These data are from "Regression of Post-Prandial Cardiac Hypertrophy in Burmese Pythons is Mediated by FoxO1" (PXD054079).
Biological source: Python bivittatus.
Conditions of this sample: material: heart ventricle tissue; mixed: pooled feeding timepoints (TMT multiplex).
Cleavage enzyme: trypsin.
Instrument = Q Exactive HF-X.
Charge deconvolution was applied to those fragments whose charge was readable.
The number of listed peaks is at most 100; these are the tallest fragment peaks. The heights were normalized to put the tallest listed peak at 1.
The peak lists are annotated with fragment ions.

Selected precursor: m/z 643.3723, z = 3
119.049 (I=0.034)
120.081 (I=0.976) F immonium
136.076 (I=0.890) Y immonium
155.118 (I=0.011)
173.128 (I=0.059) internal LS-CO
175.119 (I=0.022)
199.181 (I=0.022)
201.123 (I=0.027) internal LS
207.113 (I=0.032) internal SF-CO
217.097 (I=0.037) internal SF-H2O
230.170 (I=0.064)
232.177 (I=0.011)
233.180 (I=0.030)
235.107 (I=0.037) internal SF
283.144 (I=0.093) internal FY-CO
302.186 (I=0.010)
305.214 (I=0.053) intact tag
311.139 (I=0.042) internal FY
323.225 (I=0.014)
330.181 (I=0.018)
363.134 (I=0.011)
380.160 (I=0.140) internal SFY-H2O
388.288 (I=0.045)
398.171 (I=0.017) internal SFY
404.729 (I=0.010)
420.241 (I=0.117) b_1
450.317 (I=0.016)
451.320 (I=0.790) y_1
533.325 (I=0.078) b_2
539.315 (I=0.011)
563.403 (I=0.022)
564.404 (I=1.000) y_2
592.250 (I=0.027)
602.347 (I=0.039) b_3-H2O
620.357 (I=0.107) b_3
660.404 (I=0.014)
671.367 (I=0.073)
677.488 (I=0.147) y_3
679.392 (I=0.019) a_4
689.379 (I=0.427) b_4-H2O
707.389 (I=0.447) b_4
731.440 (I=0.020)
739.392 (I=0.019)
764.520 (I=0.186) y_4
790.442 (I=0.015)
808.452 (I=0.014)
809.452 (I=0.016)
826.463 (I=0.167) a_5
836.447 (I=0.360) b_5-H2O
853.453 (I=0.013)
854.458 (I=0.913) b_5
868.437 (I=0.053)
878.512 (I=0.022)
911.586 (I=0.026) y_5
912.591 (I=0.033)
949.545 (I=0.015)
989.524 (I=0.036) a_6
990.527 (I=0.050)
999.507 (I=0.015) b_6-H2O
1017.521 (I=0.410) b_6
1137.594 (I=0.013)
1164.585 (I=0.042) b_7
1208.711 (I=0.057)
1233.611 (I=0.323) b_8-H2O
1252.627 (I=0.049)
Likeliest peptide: (+304.21)-DLSSFYFSIIK(+304.21) 0.99
Modifications: a TMTpro tag on the N-terminus and a TMTpro tag on K11
Calculated mass: 1927.0952 Da
Source protein: Isoleucine--tRNA ligase, mitochondrial (IARS2, A0A9F2WAB4)
Protein's organism: Python bivittatus
Residues the ladder does not order: none